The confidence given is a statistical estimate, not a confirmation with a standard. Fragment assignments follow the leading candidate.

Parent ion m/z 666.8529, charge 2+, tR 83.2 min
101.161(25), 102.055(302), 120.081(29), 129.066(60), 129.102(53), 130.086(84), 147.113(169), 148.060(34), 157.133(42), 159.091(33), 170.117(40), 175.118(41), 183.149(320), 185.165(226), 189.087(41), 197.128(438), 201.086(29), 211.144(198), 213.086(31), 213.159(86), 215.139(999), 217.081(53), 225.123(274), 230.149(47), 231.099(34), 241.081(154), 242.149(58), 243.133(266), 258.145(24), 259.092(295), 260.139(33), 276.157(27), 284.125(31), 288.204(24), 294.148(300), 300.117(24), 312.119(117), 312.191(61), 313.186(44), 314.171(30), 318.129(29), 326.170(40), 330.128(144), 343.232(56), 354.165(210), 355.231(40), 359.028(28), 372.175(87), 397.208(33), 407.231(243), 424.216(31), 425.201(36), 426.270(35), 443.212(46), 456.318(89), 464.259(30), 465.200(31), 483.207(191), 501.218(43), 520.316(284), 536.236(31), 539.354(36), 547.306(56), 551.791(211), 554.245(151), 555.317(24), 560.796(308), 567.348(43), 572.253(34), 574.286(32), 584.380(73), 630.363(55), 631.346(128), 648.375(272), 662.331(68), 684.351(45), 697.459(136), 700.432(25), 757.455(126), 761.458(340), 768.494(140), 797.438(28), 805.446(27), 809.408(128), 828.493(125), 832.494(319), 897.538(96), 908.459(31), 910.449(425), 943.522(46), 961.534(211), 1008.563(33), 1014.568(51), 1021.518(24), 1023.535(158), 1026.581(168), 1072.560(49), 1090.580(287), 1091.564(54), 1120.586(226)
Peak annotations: 102.055 (a1) | 129.102 (y1-H2O) | 130.086 (y1-NH3) | 147.113 (y1) | 201.086 (int(EA)) | 215.139 (a2) | 225.123 (b2-H2O) | 230.149 (y2-CH4SO) | 231.099 (int(EE-CO)) | 241.081 (int(EE-H2O)) | 242.149 (int(LQ)) | 243.133 (b2) | 259.092 (int(EE)) | 294.148 (y2) | 312.119 (int(EEA-H2O)) | 313.186 (int(ALQ)) | 314.171 (int(EAL)) | 330.128 (int(EEA)) | 343.232 (y3-CH4SO) | 354.165 (b3-H2O) | 355.231 (int(LQL)) | 372.175 (b3) | 407.231 (y3) | 426.270 (int(ALQL)) | 443.212 (int(IEEA)) | 456.318 (y4-CH4SO) | 483.207 (b4-H2O) | 501.218 (b4) | 520.316 (y4) | 554.245 (b5-H2O) | 572.253 (b5) | 584.380 (y5-CH4SO) | 631.346 (y5-NH3) | 648.375 (y5) | 697.459 (y6-CH4SO) | 761.458 (y6) | 768.494 (y7-CH4SO) | 832.494 (y7) | 897.538 (y8-CH4SO) | 943.522 (y8-H2O) | 961.534 (y8) | 1026.581 (y9-CH4SO) | 1072.560 (y9-H2O) | 1090.580 (y9)
Plausible peptides:
#1 EIEEALQLLM[Oxidation]K - 90%
Calculated monoisotopic mass: 1331.7007 Da; Error: -7.1 ppm; Explained intensity: 61%; Backbone bonds with an ion: 9 of 10; Species: Marchantia polymorpha
Likely also present: VLPLTFDASLEK (2+, m/z 666.87): 213.159 (b2) | 276.157 (y2) | 547.306 (y5) | 662.331 (y6) | 809.408 (y7) | 910.449 (y8) | 1023.535 (y9) | 1120.586 (y10)

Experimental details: The sample was prepared from Marchantia polymorpha. The protein sample was treated with trypsin for digestion. Which instrument and fragmentation? Q Exactive Plus and HCD.